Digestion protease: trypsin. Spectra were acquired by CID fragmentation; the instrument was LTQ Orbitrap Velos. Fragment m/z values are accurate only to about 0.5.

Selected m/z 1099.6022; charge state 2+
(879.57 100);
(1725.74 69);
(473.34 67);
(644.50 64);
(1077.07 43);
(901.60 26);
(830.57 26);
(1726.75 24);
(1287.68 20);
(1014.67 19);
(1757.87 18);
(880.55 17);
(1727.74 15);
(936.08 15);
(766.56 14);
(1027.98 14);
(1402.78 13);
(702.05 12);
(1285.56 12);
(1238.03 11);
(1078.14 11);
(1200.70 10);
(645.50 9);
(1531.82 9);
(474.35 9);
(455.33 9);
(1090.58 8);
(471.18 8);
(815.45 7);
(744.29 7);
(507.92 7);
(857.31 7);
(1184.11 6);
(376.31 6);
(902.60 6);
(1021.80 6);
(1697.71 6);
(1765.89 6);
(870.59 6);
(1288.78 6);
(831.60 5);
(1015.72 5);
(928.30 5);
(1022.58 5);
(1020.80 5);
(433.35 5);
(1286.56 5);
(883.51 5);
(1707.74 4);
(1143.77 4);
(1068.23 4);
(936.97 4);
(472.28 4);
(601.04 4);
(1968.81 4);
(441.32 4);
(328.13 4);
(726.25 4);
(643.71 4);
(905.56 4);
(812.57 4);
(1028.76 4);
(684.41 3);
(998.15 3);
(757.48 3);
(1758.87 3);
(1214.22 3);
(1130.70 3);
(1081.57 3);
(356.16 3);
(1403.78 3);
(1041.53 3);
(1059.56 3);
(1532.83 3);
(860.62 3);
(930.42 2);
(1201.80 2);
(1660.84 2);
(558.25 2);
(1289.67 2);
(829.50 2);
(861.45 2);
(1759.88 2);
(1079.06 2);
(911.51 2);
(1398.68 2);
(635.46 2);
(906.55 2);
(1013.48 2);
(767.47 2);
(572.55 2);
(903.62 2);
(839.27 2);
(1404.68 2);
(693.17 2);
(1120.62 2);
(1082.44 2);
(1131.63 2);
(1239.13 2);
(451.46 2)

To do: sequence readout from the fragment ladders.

For the precursor at m/z 1099.6022 in charge state 2+, the neutral mass is 2197.190 Da.

y series, read from the C-terminus, beginning at water plus a proton (19.018):
y1 376.31: +357.29 = K(+229.16)
y2 473.34: +97.03 = P
y3 830.57: +357.23 = K(+229.16)
y4 901.60: +71.03 = A
y5 1014.67: +113.07 = L/I
y6 1143.77: +129.10 = E
y7 1200.70: +56.93 = G
y8 1287.68: +86.98 = S
y9 1402.78: +115.10 = D
y10 1531.82: +129.04 = E
y11 1660.84: +129.02 = E
y12 1757.87: +97.03 = P
The last y ion falls 440.33 short of MH+, which corresponds to a stretch of undetermined residues

From the N-terminus, the b series, with one proton (1.007) as its origin:
b2 328.13: +327.12 = possibly C(+125.05) + V (order not shown)
b3 441.32: +113.19 = L/I
b(n) 1725.74: +1284.42 = a stretch of undetermined residues
Subtracting water and the last b ion from MH+: 454.45 = possibly K(+229.16) + P (order not shown)

That gives [gap 327.12]LPEEDSGELAK[TMT6plex]PK[TMT6plex]; these steps do not settle the rest. I and L are not distinguished.

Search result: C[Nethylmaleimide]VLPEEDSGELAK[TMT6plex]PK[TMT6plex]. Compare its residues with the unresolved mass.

C[Nethylmaleimide]V weighs 327.125, for the gap of 327.12.
Whole peptide: calculated 2197.171 Da, measured 2197.190.

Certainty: very strong
Peak labels:
y12++	879.57
b13	1725.74
y2	473.34
y8++	644.50
y4	901.60
y3	830.57
b13 M+1	1726.75
y8	1287.68
y5	1014.67
y12	1757.87
y13++	936.08
y10++	766.56
y9	1402.78
y9++	702.05
y7	1200.70
y10	1531.82
y2 M+1	474.35
y2-H2O	455.33
prec-H2O++	1090.58
y1	376.31
y4 M+1	902.60
y8 M+1	1288.78
y3 M+1	831.60
y5 M+1	1015.72
b13-H2O	1707.74
y6	1143.77
y7++	601.04
b3	441.32
b2	328.13
y3-H2O	812.57
y12 M+1	1758.87
y9 M+1	1403.78
y10 M+1	1532.83
y7 M+1	1201.80
y11	1660.84